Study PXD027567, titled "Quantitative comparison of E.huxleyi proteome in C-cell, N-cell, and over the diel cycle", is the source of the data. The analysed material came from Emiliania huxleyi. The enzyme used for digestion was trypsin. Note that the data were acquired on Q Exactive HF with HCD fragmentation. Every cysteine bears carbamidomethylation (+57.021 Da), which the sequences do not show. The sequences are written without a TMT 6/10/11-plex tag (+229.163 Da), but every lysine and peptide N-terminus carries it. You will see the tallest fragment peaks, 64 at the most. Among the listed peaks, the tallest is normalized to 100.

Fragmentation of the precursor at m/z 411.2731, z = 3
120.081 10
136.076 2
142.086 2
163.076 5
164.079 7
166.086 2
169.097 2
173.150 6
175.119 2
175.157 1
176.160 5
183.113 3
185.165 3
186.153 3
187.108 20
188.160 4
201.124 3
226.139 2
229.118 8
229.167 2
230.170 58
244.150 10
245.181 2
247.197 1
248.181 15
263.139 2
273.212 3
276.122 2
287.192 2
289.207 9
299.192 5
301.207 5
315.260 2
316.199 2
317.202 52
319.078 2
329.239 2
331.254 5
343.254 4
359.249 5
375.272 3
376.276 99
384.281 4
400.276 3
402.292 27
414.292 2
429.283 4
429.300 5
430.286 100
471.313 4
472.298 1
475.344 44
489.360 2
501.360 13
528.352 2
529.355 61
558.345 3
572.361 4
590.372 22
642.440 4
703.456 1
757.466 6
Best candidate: SIVIDVK (99%)
Formula: C51[13C]8H104N10[15N]2O15; Calculated monoisotopic mass: 1230.7953 Da; Precursor error: +1.7 ppm; From protein: Actin depolymerizing factor ADF/cofilin (ADF, R1D9G4); Organism: Emiliania huxleyi; Neutral mass: 1230.797 Da
Assignments:
376.276 y1 +K
475.344 y2 +V
590.372 y3 +D
703.456 y4 +I
317.202 b1 +S
430.286 b2 +I
529.355 b3 +V
642.440 b4 +I
757.466 b5 +D
359.249 y1-NH3
572.361 y3-H2O
289.207 a1
402.292 a2
501.360 a3
201.124 internal ID-CO
229.118 internal ID
230.170 intact tag